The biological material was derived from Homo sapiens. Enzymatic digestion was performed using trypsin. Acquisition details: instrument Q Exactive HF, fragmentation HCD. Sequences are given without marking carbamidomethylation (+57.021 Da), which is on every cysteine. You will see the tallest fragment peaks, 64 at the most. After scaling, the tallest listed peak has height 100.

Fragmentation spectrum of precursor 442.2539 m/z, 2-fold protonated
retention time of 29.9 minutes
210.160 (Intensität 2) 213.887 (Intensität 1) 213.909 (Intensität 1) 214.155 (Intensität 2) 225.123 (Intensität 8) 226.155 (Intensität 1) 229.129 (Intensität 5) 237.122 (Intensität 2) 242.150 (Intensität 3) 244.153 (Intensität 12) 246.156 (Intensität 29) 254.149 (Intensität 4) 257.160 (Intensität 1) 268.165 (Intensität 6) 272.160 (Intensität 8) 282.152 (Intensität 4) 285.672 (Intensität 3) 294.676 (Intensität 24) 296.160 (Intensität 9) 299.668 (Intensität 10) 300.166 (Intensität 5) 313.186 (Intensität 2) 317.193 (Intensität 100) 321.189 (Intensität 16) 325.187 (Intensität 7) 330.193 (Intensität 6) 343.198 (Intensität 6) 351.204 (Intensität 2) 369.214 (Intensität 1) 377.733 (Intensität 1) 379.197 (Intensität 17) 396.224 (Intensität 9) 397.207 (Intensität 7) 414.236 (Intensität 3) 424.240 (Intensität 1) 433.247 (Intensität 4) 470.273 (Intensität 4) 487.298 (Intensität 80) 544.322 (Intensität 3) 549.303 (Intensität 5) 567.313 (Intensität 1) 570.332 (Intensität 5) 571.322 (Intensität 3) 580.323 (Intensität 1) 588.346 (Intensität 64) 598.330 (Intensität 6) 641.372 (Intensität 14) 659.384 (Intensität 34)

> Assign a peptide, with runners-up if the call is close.
(pyro)-QLATK(ac)AAR
Assignment confidence: 0.99

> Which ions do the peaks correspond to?
214.155 = internal-K(ac)A-CO, 225.123 = b2, 229.129 = y2-NH3, 242.150 = internal-K(ac)A, 244.153 = y4 2+, 246.156 = y2, 254.149 = internal-TK(ac)-H2O, 268.165 = a3, 272.160 = internal-TK(ac), 285.672 = y5-H2O 2+, 294.676 = y5 2+, 296.160 = b3, 300.166 = y3-NH3, 313.186 = internal-K(ac)AA, 317.193 = y3, 321.189 = y6-H2O 2+, 325.187 = internal-ATK(ac)-H2O, 330.193 = y6 2+, 343.198 = internal-ATK(ac), 369.214 = a4, 377.733 = y7-H2O 2+, 379.197 = b4-H2O, 397.207 = b4, 414.236 = internal-ATK(ac)A, 433.247 = precursor-H2O 2+, 470.273 = y4-NH3, 487.298 = y4, 549.303 = b5-H2O, 567.313 = b5, 570.332 = y5-H2O, 571.322 = y5-NH3, 588.346 = y5, 641.372 = y6-H2O, 659.384 = y6